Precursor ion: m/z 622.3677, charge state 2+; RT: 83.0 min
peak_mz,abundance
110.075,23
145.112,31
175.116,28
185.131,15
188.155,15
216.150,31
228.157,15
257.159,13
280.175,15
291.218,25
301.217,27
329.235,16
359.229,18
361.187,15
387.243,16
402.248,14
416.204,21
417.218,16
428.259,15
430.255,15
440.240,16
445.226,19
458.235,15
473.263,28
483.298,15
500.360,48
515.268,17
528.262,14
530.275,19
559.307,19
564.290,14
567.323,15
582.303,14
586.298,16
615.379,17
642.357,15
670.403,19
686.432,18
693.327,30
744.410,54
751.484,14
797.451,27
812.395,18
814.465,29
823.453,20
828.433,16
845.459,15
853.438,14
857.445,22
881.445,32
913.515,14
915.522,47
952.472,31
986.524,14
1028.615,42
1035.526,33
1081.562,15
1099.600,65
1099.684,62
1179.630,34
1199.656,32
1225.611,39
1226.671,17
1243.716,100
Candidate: [+144.1021]-ALTQADILVR
Certainty: firm, 99%
Could also be: none found
Mods: an iTRAQ 4-plex tag on the N-terminus; Chemical formula: C52[13C]3H98N15[15N]O16; Theoretical neutral mass: 1242.7418 Da; Mass error: -16.8 ppm; Explained intensity: 27%; Bonds covered: 7 of 9; Organism: Acidithiobacillus ferrooxidans; Observed mass: 1242.721 Da; Order taken from the database: I7-V9
Fragment matches:
  175.116 y1
  500.360 y4
  615.379 y5
  686.432 y6
  814.465 y7
  915.522 y8
  1028.615 y9
  216.150 b1
  329.235 b2
  744.410 b6
  257.159 y2-NH3
  797.451 y7-NH3
  188.155 a1
  145.112 intact tag

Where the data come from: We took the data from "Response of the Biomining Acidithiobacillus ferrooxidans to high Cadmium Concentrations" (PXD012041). The origin of the sample is Acidithiobacillus ferrooxidans ATCC 53993. Sample conditions: strain: ATCC 53993; material: cells; itraq mix: control (114), adapted to 100 mM CdSO4 (115), 60 min shock in 75 mM CdSO4 (116). The proteins were cleaved with trypsin. Data acquired on TripleTOF 5600.